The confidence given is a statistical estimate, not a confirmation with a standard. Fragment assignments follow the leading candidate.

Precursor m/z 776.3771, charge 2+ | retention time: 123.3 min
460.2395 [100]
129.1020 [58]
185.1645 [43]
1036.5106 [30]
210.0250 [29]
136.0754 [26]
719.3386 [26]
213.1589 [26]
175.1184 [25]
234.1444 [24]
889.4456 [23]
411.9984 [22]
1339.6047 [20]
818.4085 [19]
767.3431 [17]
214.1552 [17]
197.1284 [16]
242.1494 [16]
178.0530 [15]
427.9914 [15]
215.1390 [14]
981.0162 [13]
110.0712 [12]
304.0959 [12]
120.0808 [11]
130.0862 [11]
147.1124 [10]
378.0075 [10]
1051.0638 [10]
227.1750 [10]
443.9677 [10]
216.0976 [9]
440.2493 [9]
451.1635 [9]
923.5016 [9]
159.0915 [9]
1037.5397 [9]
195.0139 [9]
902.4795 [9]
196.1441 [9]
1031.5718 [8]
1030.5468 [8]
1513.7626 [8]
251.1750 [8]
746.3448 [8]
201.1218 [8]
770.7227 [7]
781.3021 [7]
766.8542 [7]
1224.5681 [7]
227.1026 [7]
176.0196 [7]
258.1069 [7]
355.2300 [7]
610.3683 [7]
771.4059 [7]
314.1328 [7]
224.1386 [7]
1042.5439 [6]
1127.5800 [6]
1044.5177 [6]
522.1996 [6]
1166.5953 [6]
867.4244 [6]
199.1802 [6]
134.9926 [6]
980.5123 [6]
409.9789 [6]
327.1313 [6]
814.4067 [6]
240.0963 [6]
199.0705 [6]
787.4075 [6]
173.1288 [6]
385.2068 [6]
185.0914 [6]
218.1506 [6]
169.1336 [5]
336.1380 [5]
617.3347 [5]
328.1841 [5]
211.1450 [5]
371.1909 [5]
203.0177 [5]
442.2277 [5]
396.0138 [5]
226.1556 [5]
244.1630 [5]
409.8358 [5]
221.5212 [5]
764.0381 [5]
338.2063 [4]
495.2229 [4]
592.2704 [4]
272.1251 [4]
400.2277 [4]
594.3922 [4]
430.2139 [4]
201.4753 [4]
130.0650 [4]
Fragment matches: y1 (147.1124); y2 (234.1444); y4 (460.2395); y7 (719.3386); y8 (818.4085); y9 (889.4456); y10 (1036.5106); y12 (1224.5681); y13 (1339.6047); b2 (213.1589); b3 (328.1841); b4 (385.2068); y1-H2O (129.1020); y1-NH3 (130.0862); y4-H2O (442.2277); a2 (185.1645); internal VDG (272.1251); internal DGM (304.0959); internal PES (314.1328); internal GMF (336.1380); internal DGMF (451.1635); imm. F (120.0808)
Suggested sequence: IVDGMFAVCGVPESK, probability 99%
Modified residues: none
Chemical formula: C68H110N16O21S2
Monoisotopic mass: 1550.7473 Da
Matched intensity: 41%
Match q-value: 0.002
Precursor neutral mass: 1550.740 Da
Order not fixed by the main ion series: I1-V2, C9-V11, P12-E13

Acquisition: The study's record names Homo sapiens and Mus musculus. Cleaved with trypsin. Data were collected on Q Exactive.